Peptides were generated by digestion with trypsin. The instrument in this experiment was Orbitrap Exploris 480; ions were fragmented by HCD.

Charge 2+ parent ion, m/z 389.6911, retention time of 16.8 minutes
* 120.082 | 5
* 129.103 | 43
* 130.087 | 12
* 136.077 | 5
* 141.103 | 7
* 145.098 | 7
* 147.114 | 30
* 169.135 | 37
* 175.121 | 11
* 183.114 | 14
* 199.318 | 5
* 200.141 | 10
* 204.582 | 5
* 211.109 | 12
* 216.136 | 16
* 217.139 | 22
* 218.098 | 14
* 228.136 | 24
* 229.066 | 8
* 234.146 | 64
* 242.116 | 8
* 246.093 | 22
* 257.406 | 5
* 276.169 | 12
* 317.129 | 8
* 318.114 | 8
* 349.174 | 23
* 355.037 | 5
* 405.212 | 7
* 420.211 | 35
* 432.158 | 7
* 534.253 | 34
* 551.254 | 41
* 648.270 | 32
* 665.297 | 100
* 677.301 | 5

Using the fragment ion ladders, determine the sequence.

Taking the precursor at m/z 389.6911 with its charge of 2+, we get a neutral mass of 777.368 Da.

Start at 19.018 (water plus a proton) and follow the y series from the C-terminus:
y1 147.114: +128.096 = K
y2 234.146: +87.032 = S
y3 349.174: +115.028 = D
y4 420.211: +71.037 = A
y5 551.254: +131.043 = M
y6 665.297: +114.043 = N
Delta mass, final y ion to intact peptide (MH+): 113.08 = L/I

Peptide matched to the spectrum: INMADSK, computed mass 777.369 Da. The masses do not tell L from I, so that choice is not read from the ladders.

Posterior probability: 0.99
Interpreted peaks:
129.103  y1-H2O
130.087  y1-NH3
147.114  y1
200.141  a2
211.109  b2-NH3
216.136  y2-H2O
218.098  internal NM-CO
228.136  b2
234.146  y2
246.093  internal NM
317.129  internal NMA
318.114  internal MAD
349.174  y3
420.211  y4
432.158  internal NMAD
551.254  y5
648.270  y6-NH3
665.297  y6